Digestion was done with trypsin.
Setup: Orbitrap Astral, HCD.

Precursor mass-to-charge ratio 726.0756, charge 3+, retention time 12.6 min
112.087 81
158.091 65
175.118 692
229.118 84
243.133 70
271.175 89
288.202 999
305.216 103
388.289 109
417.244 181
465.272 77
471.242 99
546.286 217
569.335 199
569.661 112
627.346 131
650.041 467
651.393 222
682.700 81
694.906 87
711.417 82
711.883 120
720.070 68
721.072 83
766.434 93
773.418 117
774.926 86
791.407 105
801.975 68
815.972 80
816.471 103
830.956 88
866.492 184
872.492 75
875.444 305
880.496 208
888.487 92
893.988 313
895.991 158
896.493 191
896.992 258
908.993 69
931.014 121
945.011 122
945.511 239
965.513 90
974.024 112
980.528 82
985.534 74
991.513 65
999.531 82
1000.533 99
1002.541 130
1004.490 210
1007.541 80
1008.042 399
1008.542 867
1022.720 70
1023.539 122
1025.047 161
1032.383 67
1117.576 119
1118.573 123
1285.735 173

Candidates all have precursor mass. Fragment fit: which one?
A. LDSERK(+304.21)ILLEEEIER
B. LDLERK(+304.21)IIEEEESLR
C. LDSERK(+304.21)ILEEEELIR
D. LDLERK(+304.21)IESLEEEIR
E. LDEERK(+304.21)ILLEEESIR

LDLERK(+304.21)IESLEEEIR, choice D. How many b and y ions match? 6 for A, 8 for B, 6 for C, 15 for D and 6 for E.

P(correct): 0.99
Annotated peaks: R-NH3 immonium at 112.087, y1-NH3 at 158.091, y1 at 175.118, b2 at 229.118, y2-NH3 at 271.175, y2 at 288.202, intact tag at 305.216, y3 at 417.244, b4 at 471.242, y4 at 546.286, b5 at 627.346, y13+++ at 650.041, b8++ at 651.393, b9++ at 694.906, prec-H2O+++ at 720.070, y10-H2O++ at 766.434, b11++ at 815.972, b11++ isotope at 816.471, y7 at 875.444, b12++ at 880.496, y12-H2O++ at 908.993, b13++ at 945.011, b13++ isotope at 945.511, y8 at 1004.490, y14-NH3++ at 1023.539, y9 at 1117.576, y9 isotope at 1118.573